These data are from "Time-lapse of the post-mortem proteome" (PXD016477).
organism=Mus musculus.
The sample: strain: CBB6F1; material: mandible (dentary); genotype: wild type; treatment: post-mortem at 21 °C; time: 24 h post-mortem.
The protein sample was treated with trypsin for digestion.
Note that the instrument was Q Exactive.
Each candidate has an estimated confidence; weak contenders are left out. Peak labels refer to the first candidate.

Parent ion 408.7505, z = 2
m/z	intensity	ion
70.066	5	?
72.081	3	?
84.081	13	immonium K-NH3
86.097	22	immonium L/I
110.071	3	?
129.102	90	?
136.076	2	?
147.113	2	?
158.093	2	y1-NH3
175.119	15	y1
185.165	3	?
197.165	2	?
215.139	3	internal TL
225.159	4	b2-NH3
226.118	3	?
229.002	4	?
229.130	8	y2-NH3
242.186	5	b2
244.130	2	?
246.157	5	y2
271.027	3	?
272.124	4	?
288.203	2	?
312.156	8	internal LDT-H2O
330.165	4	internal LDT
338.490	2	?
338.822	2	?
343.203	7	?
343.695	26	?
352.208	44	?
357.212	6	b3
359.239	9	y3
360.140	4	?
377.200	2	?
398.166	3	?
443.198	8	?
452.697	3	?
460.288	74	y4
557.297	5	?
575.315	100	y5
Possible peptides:
1) KLDTLAR (confident, 99%)
Modifications: none | Formula: C35H65N11O11 | Theoretical neutral mass: 815.4865 Da | Error: -0.1 ppm | Order not fixed by the main ion series: K1-L2